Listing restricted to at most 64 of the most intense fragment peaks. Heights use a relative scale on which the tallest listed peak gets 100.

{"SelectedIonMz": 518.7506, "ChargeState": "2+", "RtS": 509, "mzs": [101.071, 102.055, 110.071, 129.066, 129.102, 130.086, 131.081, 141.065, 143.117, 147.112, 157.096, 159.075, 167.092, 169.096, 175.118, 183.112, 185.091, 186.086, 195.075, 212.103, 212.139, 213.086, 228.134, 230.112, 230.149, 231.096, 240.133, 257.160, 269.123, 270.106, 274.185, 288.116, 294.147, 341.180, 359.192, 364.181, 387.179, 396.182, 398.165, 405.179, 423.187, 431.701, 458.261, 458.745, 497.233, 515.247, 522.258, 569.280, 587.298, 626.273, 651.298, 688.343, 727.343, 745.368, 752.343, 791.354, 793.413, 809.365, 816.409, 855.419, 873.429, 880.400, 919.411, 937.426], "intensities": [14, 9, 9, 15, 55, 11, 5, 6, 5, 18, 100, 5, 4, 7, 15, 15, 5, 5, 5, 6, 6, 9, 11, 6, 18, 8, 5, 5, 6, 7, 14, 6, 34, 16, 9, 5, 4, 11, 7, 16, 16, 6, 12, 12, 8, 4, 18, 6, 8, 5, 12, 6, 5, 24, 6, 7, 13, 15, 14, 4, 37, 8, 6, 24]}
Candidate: VGAGTEVEM[Oxidation]K (confidence 0.99)
Error: -3.9 ppm; Observed mass: 1035.487 Da
Explained peaks: 101.071 -> internal GA-CO, 102.055 -> immonium E, 129.066 -> internal GA, 129.102 -> a2, 130.086 -> y1-NH3, 131.081 -> internal GT-CO, 141.065 -> internal GT-H2O, 147.112 -> y1, 157.096 -> b2, 159.075 -> internal GT, 186.086 -> internal GAG, 212.103 -> internal AGT-H2O, 213.086 -> internal TE-H2O, 228.134 -> b3, 230.112 -> internal AGT, 230.149 -> y2-CH4SO, 231.096 -> internal TE, 270.106 -> internal GTE-H2O, 288.116 -> internal GTE, 294.147 -> y2, 359.192 -> y3-CH4SO, 396.182 -> y7-H2O 2+, 405.179 -> y3-H2O, 423.187 -> y3, 431.701 -> y8-H2O 2+, 458.261 -> y4-CH4SO, 497.233 -> b6-H2O, 515.247 -> b6, 522.258 -> y4, 587.298 -> y5-CH4SO, 651.298 -> y5, 688.343 -> y6-CH4SO, 745.368 -> y7-CH4SO, 752.343 -> y6, 791.354 -> y7-H2O, 809.365 -> y7, 816.409 -> y8-CH4SO, 873.429 -> y9-CH4SO, 880.400 -> y8, 919.411 -> y9-H2O, 937.426 -> y9

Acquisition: Peptides were produced with trypsin as the protease. Instrument: Q Exactive HF, HCD.